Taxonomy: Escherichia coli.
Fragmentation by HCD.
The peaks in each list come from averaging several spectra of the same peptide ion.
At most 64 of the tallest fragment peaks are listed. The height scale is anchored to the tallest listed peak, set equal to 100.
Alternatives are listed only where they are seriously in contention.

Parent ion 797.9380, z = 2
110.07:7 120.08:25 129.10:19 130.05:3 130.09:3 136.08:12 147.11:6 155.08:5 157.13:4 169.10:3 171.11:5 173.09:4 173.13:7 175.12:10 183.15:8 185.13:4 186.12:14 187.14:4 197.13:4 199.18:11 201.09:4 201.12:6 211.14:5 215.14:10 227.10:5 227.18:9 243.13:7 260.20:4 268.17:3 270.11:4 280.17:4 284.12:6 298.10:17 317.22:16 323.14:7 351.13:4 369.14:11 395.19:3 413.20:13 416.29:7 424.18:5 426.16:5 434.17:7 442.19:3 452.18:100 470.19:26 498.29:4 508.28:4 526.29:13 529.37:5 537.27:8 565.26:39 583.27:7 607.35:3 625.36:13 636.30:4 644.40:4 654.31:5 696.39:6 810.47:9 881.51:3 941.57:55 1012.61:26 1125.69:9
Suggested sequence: E(pyro)GEATLAPSLDLVGKI
Certainty: secure, 99%
Competing matches: none found
Chemical formula: C71H119N17O24
Calculated monoisotopic mass: 1593.8614 Da
Share of listed intensity explained: 69%
Cleavages seen: 10 of 15
Protein's organism: Escherichia coli
Fragment ions: internal AT-H2O (155.08); internal LA-CO (157.13); internal AP (169.10); internal AT (173.09); internal SL-CO (173.13); internal LA (185.13); internal GK (186.12); internal TL-CO (187.14); internal TL-H2O (197.13); internal EA (201.09); internal SL (201.12); internal TL (215.14); y2 (260.20); a3 (270.11); b3 (298.10); y3 (317.22); b4-H2O (351.13); b4 (369.14); internal PSLD (413.20); y4 (416.29); a5 (442.19); b5-H2O (452.18); b5 (470.19); y10-NH3++ (498.29); internal PSLDL (526.29); y5 (529.37); b6-H2O (565.26); b6 (583.27); internal PSLDLV (625.36); b7-H2O (636.30); y6 (644.40); b7 (654.31); y9 (941.57); y10 (1012.61); y11 (1125.69)